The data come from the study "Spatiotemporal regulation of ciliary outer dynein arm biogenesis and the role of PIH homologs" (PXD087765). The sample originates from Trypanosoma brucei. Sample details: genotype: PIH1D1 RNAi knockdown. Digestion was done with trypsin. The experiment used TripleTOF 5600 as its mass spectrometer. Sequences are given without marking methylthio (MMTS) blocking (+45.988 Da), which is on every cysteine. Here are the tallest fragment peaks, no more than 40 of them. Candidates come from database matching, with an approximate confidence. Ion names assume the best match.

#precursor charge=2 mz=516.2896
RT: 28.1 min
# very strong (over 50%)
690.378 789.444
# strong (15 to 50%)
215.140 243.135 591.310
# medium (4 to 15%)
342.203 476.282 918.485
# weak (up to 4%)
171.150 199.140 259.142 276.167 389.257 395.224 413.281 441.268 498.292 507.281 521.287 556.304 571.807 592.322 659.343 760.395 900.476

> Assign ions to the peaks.
171.15 -> int VV-CO, 199.14 -> int VV, 215.14 -> a2, 243.14 -> b2, 259.14 -> y2-NH3, 276.17 -> y2, 342.20 -> b3, 389.26 -> y3, 395.22 -> y7(2+), 413.28 -> a4, 441.27 -> b4, 476.28 -> y4, 507.28 -> p-H2O(2+), 556.30 -> b5, 591.31 -> y5, 592.32 -> y5 13C, 690.38 -> y6, 789.44 -> y7, 900.48 -> y8-H2O, 918.49 -> y8

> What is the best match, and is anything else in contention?
LEVVDSLTR
Confidence: near certain

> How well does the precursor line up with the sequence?
Expected m/z 516.2902; deviation -1.2 ppm.

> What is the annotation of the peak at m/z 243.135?
The peak at m/z 243.135 is assigned to b2, which represents the first 2 residues (LE), charge 1+.

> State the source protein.
Inositol 1,4,5-trisphosphate receptor (Tb08.26A17.880, Q57XB2), residues 820 to 828.

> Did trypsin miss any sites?
Zero.